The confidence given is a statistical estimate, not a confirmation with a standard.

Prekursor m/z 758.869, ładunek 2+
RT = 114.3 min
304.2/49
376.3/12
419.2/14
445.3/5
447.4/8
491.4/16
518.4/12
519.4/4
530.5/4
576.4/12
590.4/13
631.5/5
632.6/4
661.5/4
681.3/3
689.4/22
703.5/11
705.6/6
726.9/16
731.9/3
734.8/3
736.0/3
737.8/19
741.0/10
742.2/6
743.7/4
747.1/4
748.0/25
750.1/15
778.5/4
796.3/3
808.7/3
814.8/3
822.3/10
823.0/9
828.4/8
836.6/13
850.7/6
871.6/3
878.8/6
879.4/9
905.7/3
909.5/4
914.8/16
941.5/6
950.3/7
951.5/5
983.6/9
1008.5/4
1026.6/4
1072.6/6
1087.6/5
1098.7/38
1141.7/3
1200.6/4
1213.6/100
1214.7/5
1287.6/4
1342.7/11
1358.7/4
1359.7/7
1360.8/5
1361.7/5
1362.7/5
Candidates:
- (tmt)-SQMIFFDDER (99%)
Intensity explained: 50%; Bond coverage: 9 of 9; Peptide ends: one end was not made by the enzyme; Order not fixed by the main ion series: none
Ion assignments: 304.2 = y2+; 419.2 = y3+; 445.3 = b2+; 576.4 = b3+; 661.5 = a4+; 681.3 = y5+; 689.4 = b4+; 750.1 = p-H2O++; 828.4 = y6+; 836.6 = b5+; 941.5 = y7+; 983.6 = b6+; 1072.6 = y8+; 1098.7 = b7+; 1200.6 = y9+; 1213.6 = b8+; 1214.7 = b8+ isotope; 1342.7 = b9+

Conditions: The biological source of the sample is Homo sapiens. The protease used was trypsin. The instrument was Orbitrap Fusion Lumos, and the fragmentation method was CID. Fragment masses are of low resolution, good to about 0.5 m/z.